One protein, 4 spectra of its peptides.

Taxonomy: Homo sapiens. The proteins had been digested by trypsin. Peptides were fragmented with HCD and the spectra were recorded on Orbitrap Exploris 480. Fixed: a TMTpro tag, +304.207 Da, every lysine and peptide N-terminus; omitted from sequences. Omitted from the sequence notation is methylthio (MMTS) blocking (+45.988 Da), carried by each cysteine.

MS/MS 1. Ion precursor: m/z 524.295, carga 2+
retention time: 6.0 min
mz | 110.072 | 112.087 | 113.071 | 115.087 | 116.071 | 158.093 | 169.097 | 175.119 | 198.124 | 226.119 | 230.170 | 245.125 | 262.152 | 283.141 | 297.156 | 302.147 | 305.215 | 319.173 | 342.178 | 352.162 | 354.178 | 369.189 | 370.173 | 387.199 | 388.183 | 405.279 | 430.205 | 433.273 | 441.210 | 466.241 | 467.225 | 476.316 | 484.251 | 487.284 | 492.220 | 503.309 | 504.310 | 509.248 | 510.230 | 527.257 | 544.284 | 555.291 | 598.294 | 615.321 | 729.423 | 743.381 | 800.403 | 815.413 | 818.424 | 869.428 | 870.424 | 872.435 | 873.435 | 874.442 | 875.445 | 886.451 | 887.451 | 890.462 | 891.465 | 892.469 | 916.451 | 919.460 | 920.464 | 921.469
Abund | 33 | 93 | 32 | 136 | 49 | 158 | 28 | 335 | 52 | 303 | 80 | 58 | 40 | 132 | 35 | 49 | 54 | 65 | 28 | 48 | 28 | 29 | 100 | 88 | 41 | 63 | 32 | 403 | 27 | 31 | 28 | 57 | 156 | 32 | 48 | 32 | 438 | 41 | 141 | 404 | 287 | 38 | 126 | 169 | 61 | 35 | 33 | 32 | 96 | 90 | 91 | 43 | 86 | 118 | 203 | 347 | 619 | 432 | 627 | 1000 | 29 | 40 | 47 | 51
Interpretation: QAPQGSR (confidence 0.95)
Fragment annotation: 112.087 = imm. R-NH3, 158.093 = y1-NH3, 175.119 = y1, 245.125 = y2-NH3, 262.152 = y2, 283.141 = internal PQG, 297.156 = internal APQ, 302.147 = y3-NH3, 305.215 = cleaved tag, 319.173 = y3, 354.178 = internal APQG, 370.173 = internal PQGS, 405.279 = a1, 430.205 = y4-NH3, 433.273 = b1, 476.316 = a2, 487.284 = b2-NH3, 504.310 = b2, 527.257 = y5-NH3, 544.284 = y5, 598.294 = y6-NH3, 615.321 = y6, 729.423 = b4

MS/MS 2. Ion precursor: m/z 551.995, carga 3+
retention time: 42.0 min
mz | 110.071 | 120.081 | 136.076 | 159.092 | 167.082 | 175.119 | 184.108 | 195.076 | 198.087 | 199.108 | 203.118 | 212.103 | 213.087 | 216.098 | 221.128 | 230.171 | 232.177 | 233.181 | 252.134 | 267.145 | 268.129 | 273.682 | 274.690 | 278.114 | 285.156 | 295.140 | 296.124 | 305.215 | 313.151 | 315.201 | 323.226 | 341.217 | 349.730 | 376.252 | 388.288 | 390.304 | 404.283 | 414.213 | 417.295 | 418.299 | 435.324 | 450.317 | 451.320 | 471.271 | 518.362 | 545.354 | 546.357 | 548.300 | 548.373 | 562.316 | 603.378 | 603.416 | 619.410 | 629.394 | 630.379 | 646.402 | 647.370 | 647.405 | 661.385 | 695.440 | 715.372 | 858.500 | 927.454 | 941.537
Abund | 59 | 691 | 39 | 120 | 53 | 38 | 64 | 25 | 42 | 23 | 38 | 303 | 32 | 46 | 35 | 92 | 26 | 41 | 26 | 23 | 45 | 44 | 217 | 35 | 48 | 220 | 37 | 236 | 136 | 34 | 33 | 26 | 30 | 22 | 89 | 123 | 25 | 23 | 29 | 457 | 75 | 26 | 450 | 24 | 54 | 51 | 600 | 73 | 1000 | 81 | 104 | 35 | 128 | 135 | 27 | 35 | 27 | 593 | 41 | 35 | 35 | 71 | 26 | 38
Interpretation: LQTPNTFPK (confidence 0.99)
Fragment annotation: 120.081 = imm. F, 184.108 = internal PN-CO, 198.087 = internal NT-H2O, 199.108 = internal TP, 212.103 = internal PN, 216.098 = internal NT, 274.690 = y2++, 295.140 = internal TPN-H2O, 305.215 = cleaved tag, 313.151 = internal TPN, 390.304 = a1, 418.299 = b1, 451.320 = y1, 518.362 = a2, 546.357 = b2, 548.373 = y2, 619.410 = a3, 629.394 = b3-H2O, 630.379 = b3-NH3, 647.405 = b3, 695.440 = y3, 858.500 = b5, 941.537 = b6-H2O

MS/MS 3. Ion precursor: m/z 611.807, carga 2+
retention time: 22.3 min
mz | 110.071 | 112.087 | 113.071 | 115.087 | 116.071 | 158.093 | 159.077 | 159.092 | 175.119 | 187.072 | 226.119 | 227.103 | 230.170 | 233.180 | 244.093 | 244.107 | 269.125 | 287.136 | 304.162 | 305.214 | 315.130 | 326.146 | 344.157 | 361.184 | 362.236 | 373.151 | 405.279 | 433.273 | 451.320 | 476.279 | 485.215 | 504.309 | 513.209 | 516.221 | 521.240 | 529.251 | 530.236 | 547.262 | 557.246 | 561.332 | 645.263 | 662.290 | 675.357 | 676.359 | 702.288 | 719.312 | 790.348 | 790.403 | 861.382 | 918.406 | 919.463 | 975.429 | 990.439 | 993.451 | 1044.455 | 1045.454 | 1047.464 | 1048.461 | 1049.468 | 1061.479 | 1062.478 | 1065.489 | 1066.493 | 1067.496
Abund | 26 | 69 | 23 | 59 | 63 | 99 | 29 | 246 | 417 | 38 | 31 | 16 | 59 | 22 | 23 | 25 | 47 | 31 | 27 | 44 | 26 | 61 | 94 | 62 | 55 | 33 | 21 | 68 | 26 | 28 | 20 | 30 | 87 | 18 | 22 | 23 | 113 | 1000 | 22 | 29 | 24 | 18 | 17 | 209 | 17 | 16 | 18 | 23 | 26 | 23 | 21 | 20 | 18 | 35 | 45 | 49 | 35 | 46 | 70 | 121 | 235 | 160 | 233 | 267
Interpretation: GAAGDWGER (confidence 0.99)
Fragment annotation: 112.087 = imm. R-NH3, 158.093 = y1-NH3, 159.077 = internal GE-CO, 159.092 = imm. W, 175.119 = y1, 187.072 = internal GE, 244.093 = internal AGD, 244.107 = internal WG, 287.136 = y2-NH3, 304.162 = y2, 305.214 = cleaved tag, 315.130 = internal AAGD, 344.157 = y3-NH3, 361.184 = y3, 362.236 = b1, 373.151 = internal WGE, 405.279 = a2, 433.273 = b2, 504.309 = b3, 529.251 = y4-H2O, 530.236 = y4-NH3, 547.262 = y4, 561.332 = b4, 645.263 = y5-NH3, 662.290 = y5, 676.359 = b5, 702.288 = y6-NH3, 719.312 = y6, 790.348 = y7, 861.382 = y8, 919.463 = b7

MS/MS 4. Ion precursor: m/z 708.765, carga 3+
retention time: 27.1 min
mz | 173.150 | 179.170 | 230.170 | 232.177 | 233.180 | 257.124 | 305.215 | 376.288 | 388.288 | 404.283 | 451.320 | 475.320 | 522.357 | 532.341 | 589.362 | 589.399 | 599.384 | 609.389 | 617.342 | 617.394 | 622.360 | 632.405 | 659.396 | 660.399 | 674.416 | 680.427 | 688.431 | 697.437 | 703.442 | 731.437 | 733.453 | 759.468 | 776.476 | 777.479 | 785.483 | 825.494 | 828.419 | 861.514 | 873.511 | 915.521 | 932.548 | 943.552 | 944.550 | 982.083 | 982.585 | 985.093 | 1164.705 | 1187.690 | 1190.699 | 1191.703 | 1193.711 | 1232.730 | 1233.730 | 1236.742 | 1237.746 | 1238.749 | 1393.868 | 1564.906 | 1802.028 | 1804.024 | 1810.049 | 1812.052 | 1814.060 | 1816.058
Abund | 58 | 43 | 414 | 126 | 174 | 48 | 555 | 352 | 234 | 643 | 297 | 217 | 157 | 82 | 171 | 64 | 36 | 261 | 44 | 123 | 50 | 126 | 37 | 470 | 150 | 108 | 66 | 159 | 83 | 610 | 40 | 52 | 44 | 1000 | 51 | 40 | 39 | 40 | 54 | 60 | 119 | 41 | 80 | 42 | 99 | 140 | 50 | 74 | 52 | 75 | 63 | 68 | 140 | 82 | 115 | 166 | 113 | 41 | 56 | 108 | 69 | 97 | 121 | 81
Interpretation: VAGGAAPSKPASAK (confidence 0.99)
Fragment annotation: 257.124 = internal AGGA, 305.215 = cleaved tag, 376.288 = a1, 404.283 = b1, 451.320 = y1, 475.320 = b2, 522.357 = y2, 532.341 = b3, 589.362 = b4, 599.384 = internal PSK-H2O, 609.389 = y3, 617.394 = internal PSK, 632.405 = a5, 660.399 = b5, 674.416 = b9++, 680.427 = y4, 688.431 = y8-H2O++, 697.437 = y8++, 703.442 = a6, 731.437 = b6, 759.468 = y5-H2O, 777.479 = y5, 785.483 = internal PSKPA, 825.494 = y12++, 915.521 = b8, 1393.868 = y8

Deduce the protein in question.
Nucleolar and coiled-body phosphoprotein 1 (NOLC1, Q14978).

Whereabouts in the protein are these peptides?
QAPQGSR (461-467), VAGGAAPSKPASAK (497-510), LQTPNTFPK (605-613), GAAGDWGER (649-657).

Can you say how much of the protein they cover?
The peptides cover 39 of the 699 residues, i.e. 6%.